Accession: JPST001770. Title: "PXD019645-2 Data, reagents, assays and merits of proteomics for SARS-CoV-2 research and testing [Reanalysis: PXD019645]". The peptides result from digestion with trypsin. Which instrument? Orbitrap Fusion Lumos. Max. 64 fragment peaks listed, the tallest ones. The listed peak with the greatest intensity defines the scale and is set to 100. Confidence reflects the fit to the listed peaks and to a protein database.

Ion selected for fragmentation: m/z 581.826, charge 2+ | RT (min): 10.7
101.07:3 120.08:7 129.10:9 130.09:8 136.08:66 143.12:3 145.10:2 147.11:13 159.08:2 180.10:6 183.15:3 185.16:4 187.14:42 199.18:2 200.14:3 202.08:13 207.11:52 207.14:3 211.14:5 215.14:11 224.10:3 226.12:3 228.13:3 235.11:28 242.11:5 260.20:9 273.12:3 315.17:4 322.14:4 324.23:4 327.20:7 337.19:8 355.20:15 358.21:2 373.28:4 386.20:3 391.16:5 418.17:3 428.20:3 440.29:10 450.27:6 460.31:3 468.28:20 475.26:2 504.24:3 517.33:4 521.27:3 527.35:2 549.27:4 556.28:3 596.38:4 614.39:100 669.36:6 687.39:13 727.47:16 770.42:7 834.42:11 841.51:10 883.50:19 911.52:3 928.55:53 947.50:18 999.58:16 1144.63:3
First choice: YASNLPGSLLK
Assignment confidence: near certain
Chemical formula: C53H87N13O16 | Theoretical neutral mass: 1161.6394 Da | Share of listed intensity explained: 69% | Backbone bonds with an ion: 10 of 10 | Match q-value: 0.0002
Annotated peaks:
m/z 614.39: y6+
m/z 136.08: Imm-Y
m/z 928.55: y9+
m/z 207.11: a2+
m/z 235.11: b2+
m/z 468.28: internal PGSLL
m/z 999.58: y10+
m/z 727.47: y7+
m/z 355.20: internal LPGS
m/z 202.08: internal SN
m/z 147.11: y1+
m/z 841.51: y8+
m/z 260.20: y2+
m/z 129.10: y1-H2O+
m/z 130.09: y1-NH3+
m/z 242.11: internal PGS
m/z 211.14: internal LP
m/z 517.33: y5+
m/z 596.38: y6-H2O+
m/z 322.14: b3+
m/z 373.28: y3+
m/z 315.17: internal SNL
m/z 549.27: b5+
m/z 911.52: y9-NH3+
m/z 183.15: internal LP-CO
m/z 521.27: a5+
m/z 273.12: internal ASN
m/z 200.14: internal NL-CO
m/z 460.31: y4+
m/z 418.17: b4-H2O+
m/z 386.20: internal ASNL
m/z 224.10: internal PGS-H2O
m/z 228.13: internal NL
m/z 159.08: internal AS